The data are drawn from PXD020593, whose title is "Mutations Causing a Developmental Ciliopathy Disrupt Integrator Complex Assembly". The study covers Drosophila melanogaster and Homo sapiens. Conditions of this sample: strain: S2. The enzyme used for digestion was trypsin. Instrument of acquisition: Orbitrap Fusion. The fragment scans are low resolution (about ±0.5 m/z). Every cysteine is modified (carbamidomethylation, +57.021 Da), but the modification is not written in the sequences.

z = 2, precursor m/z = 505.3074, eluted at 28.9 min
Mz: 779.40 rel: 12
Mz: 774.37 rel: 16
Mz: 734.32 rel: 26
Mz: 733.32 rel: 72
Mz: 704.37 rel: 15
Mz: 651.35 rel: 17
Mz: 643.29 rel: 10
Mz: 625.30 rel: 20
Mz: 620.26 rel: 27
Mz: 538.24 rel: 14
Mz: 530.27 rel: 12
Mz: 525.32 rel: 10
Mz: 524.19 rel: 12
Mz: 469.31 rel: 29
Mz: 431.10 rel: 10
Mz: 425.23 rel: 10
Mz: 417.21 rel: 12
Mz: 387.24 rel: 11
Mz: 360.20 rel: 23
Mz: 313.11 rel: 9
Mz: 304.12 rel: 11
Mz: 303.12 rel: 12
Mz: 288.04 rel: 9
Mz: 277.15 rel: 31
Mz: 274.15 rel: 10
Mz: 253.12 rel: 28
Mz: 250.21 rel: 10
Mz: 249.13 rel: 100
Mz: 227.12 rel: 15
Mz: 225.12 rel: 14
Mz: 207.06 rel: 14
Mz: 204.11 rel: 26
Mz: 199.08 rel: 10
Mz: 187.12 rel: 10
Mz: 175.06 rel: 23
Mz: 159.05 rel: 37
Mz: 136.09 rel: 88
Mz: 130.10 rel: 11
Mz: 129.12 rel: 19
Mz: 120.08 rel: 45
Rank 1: YILLFGVGK
Conf.: 99%
Other contenders: none
PTMs: none; Calculated mass: 1008.6008 Da; Error: -0.6 ppm; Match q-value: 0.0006; Protein's organism: Drosophila melanogaster; Observed mass: 1008.600 Da; Order taken from the database: Y1-I2, L4-F5, G8-K9
Annotated peaks: imm(F) = 120.08, y(1)-H2O = 129.12, y(2)-NH3 = 187.12, y(2) = 204.11, a(2) = 249.13, b(2) = 277.15, y(3) = 303.12, y(4) = 360.20, y(6) = 620.26, y(7) = 733.32, y(7) iso1 = 734.32